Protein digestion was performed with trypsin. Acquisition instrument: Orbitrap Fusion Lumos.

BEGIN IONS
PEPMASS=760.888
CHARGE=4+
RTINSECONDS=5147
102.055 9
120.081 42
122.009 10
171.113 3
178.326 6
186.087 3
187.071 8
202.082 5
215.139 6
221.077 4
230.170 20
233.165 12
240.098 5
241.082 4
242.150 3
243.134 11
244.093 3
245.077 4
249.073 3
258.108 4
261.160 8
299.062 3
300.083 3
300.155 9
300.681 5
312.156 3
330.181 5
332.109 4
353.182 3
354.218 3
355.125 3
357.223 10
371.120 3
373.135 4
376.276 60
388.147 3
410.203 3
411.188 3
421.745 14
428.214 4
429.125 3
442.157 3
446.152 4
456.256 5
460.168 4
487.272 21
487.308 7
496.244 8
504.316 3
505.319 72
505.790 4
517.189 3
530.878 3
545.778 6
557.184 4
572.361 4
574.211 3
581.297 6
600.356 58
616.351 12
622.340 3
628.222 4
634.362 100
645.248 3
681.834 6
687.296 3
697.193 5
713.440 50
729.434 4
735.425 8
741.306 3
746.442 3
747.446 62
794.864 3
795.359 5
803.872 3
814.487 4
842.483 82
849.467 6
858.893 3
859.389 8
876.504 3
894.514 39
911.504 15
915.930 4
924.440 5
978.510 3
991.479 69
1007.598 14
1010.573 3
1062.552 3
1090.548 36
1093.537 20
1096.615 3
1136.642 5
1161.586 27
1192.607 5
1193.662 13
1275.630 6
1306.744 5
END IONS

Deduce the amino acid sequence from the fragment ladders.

At charge 4+, a precursor m/z of 760.888 gives a neutral mass of 3039.523 Da.

The y series goes from the C-terminus, and its starting value is water plus a proton (19.018):
y1 376.276: +357.258 = K(+229.16)
y2 505.319: +129.043 = E
y3 634.362: +129.043 = E
y4 747.446: +113.084 = L/I
y5 894.514: +147.068 = F
y6 1007.598: +113.084 = L/I
y7 1136.642: +129.044 = E
y8 1193.662: +57.020 = G
y9 1306.744: +113.082 = L/I
MH+ minus the last y ion: 1733.79 = an unassigned stretch

From a start of one proton (1.007), the b ions read from the N-terminal end:
b2 487.272: +486.265 = a gap that could be A + W, or E + Q, after taking off the terminal +229.16
b3 600.356: +113.084 = L/I
b4 713.440: +113.084 = L/I
b5 842.483: +129.043 = E
b6 991.479: +148.996 = C(+45.99)
b7 1090.548: +99.069 = V
b8 1161.586: +71.038 = A
b9 1275.630: +114.044 = N

b 1275.630 plus y 1306.744 differs from the neutral mass plus two protons by 459.16 = an unassigned stretch

Sequence with mass gaps: {486.265}LLEC(mmts)VAN{459.16}LGELFLEEK(tmt). Mass does not tell L from I, so L stands for either.

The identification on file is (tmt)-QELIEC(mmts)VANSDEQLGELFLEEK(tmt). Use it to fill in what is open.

The gap of 486.265 is (tmt)-QE, calculated 486.264.
The gap of 459.16 is SDEQ, calculated 459.160.
The peptide's calculated mass is 3039.519 Da.

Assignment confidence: 99%
Annotation:
* 376.28 = y1
* 505.32 = y2
* 634.36 = y3
* 747.45 = y4
* 894.51 = y5
* 1007.60 = y6
* 1136.64 = y7
* 1193.66 = y8
* 1306.74 = y9
* 487.27 = b2
* 600.36 = b3
* 713.44 = b4
* 842.48 = b5
* 991.48 = b6
* 1090.55 = b7
* 1161.59 = b8
* 1275.63 = b9
* 487.31 = y2-H2O
* 616.35 = y3-H2O
* 729.43 = y4-H2O
* 876.50 = y5-H2O
* 572.36 = a3
* 814.49 = a5
* 1062.55 = a7
* 171.11 = internal VA
* 186.09 = internal AN
* 187.07 = internal GE
* 202.08 = internal NS
* 215.14 = internal EL-CO
* 221.08 = internal C(mmts)V-CO
* 233.17 = internal LF-CO
* 240.10 = internal EQ-H2O
* 242.15 = internal QL
* 243.13 = internal EL
* 245.08 = internal DE
* 249.07 = internal C(mmts)V
* 258.11 = internal EQ
* 261.16 = internal LF
* 300.16 = internal LGE
* 332.11 = internal SDE
* 355.13 = internal DEQ-H2O
* 373.14 = internal DEQ
* 388.15 = internal ANSD
* 428.21 = internal EQLG
* 446.15 = internal NSDE
* 460.17 = internal SDEQ
* 102.06 = imm. E
* 120.08 = imm. F
* 230.17 = tag ion